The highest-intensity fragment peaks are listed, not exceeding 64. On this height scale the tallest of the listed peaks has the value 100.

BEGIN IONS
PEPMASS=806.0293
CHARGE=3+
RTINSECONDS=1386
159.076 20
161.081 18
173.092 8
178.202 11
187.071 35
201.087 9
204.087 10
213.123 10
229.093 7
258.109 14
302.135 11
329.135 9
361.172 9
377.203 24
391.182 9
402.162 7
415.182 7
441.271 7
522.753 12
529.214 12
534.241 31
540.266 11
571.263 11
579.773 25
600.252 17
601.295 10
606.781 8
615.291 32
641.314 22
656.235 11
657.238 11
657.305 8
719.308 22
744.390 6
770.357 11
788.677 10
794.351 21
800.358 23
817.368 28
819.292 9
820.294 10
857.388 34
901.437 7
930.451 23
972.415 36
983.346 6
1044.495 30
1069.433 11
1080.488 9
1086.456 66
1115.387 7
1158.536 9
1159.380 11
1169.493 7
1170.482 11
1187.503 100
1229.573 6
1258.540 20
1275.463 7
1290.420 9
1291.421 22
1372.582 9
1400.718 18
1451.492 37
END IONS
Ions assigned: a2 = 159.076, int. AT = 173.092, b2 = 187.071, int. NN = 229.093, b3 = 258.109, y3 = 377.203, b5 = 402.162, b11++ = 522.753, y4 = 540.266, b12-NH3++ = 571.263, b12++ = 579.773, b7 = 601.295, b13-NH3++ = 606.781, b13++ = 615.291, y5 = 641.314, b14-NH3++ = 657.305, y6 = 770.357, y14++ = 800.358, b9 = 817.368, y7 = 857.388, b10 = 930.451, y8 = 972.415, b11 = 1044.495, y9-NH3 = 1069.433, y9 = 1086.456, b12 = 1158.536, y10-H2O = 1169.493, y10-NH3 = 1170.482, y10 = 1187.503, b13 = 1229.573, y11 = 1258.540, y12 = 1372.582
Peptide call: DAAGSKASELNNATNDSETYTEK (confidence 99%)
Mods: none
Formula: C97H154N28O44
Precursor error: -0.5 ppm
Matched intensity: 63%
Cleavages seen: 16 of 22
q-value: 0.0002
Protein's organism: Physcomitrium patens

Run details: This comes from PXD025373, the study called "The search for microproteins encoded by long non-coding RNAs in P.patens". Organism(s): Physcomitrium patens. Experimental condition: material: gametophore; extract: endogenous peptides. The peptides went into the measurement without being digested by a protease. Spectra were recorded on Q Exactive HF using HCD fragmentation.